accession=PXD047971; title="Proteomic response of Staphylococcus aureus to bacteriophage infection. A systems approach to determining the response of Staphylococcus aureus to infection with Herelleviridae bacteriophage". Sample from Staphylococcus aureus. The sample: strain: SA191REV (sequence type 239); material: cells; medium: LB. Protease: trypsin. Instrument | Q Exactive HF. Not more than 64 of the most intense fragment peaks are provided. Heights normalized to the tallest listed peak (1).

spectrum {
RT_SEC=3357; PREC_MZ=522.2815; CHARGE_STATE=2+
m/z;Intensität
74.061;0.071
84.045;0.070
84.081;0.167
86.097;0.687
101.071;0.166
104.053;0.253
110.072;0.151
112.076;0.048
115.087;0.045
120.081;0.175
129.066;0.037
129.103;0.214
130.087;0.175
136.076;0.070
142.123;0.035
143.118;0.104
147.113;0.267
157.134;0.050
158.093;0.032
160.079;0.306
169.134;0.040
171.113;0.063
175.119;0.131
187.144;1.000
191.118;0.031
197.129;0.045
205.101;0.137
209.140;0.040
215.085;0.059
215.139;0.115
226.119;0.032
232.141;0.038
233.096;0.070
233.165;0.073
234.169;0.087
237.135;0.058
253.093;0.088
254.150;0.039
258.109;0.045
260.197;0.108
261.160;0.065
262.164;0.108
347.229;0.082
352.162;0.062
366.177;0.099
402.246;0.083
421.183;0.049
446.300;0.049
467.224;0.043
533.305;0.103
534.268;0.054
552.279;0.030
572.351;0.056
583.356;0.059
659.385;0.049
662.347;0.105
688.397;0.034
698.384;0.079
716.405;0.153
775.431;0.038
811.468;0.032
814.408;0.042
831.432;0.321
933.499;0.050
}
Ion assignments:
y1 +K 147.113
y2 +I 260.197
y3 +S 347.229
y4 +V 446.300
y5 +H 583.356
y6 +D 698.384
y7 +I 811.468
b2 +MT 233.096
y1-H2O 129.103
y1-NH3 130.087
y4-NH3²⁺ 215.139
b2-H2O 215.085
a2 205.101
int. DHV 352.162
int. IDH 366.177
int. TIDH 467.224
immonium T 74.061
immonium K-NH3 84.081
immonium L/I 86.097
immonium M 104.053
immonium H 110.072
Possible peptides:
* MTIDHVSIK [99%]
Elemental formula: C45H78N12O14S
Calculated mass: 1042.5481 Da
Intensity explained: 41%
Bond coverage: 7 of 8
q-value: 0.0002
Protein's organism: Staphylococcus aureus
Measured neutral mass: 1042.548 Da